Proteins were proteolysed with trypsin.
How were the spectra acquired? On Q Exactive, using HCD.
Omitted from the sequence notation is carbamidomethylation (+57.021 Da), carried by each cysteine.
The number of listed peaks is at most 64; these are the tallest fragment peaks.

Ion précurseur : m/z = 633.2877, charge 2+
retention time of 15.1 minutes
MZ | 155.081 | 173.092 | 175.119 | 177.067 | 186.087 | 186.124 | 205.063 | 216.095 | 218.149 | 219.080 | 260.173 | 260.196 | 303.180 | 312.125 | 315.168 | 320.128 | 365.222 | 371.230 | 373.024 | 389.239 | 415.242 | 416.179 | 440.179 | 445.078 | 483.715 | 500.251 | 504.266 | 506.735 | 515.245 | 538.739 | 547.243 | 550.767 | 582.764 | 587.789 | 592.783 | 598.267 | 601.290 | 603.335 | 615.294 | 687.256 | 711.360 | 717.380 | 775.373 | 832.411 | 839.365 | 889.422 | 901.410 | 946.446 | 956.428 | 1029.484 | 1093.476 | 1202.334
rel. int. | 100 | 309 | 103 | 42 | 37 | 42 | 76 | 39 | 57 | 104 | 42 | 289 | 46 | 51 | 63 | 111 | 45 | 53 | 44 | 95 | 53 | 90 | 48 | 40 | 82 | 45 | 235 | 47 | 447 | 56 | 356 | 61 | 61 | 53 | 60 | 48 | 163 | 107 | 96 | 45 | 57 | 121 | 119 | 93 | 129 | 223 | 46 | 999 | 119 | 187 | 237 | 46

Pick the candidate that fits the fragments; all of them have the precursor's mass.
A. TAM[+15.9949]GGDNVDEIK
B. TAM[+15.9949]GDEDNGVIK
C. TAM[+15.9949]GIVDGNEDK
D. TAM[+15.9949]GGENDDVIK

Best fit: A

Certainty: 99%
Fragment ions:
260.20 y2
389.24 y3
504.27 y4
603.34 y5
717.38 y6
832.41 y7
889.42 y8
946.45 y9
1093.48 y10
547.24 y10++
582.76 y11++
173.09 b2
320.13 b3
371.23 y3-H2O
1029.48 y10-CH4SO
515.25 y10-CH4SO++
550.77 y11-CH4SO++
155.08 b2-H2O
601.29 precursor-CH4SO++
205.06 int(M[+15.9949]G)
219.08 int(AM[+15.9949])